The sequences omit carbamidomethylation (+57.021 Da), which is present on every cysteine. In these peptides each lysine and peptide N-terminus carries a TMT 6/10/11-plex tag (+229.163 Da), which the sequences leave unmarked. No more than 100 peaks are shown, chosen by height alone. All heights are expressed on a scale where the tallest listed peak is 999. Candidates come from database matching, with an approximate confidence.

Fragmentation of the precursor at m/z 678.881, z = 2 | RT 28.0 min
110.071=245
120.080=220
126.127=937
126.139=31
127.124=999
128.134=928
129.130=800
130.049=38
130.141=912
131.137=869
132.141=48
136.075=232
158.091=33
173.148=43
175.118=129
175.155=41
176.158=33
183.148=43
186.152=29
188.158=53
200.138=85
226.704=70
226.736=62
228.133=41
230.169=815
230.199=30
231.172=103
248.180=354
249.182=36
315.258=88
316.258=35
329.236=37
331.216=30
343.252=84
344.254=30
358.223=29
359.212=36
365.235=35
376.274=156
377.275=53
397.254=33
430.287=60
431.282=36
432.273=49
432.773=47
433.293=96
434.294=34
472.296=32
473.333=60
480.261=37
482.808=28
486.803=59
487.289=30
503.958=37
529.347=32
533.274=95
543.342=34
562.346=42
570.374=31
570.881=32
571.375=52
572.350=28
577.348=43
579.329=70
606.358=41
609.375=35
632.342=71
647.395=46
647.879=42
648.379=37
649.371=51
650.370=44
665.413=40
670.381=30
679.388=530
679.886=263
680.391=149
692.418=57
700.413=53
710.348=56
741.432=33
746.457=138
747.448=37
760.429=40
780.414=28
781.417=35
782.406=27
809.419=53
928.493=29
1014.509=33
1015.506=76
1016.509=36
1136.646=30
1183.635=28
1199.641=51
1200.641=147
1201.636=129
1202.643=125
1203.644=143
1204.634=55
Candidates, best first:
- LSFMSEGK, probability 0.99
Modifications: only the fixed ones
Molecular formula: C55[13C]8H103N11[15N]2O17S
Cleavages seen: 7 of 7
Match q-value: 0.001
Observed mass: 1355.747 Da
Order not shown by the fragments: none
Fragment assignments:
127.124: tag reporter
126.127: tag reporter
128.134: tag reporter
130.141: tag reporter
131.137: tag reporter
230.169: tag ion
129.130: tag reporter
120.080: immonium F
376.274: y1+
231.172: tag ion iso1
433.293: y2+
315.258: a1+
343.252: b1+
632.342: y4-NH3+
430.287: b2+
377.275: y1+ iso1
649.371: y4+
132.141: tag reporter iso1
650.370: y4+ iso1
577.348: b3+
562.346: y3+
431.282: b2+ iso1
316.258: a1+ iso1
434.294: y2+ iso1
1014.509: y7+
344.254: b1+ iso1
670.381: parent-NH3++
780.414: y5+

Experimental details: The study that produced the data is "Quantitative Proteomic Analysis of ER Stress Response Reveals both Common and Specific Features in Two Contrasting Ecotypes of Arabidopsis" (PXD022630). Taxonomy: Arabidopsis thaliana. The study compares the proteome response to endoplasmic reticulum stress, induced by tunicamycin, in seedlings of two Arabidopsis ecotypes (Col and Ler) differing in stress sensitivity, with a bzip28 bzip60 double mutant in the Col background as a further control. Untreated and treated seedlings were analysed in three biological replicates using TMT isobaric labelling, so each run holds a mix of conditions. Experimental condition: material: whole seedlings. The proteins had been digested by trypsin. MS2 spectra: HCD, acquired on Q Exactive.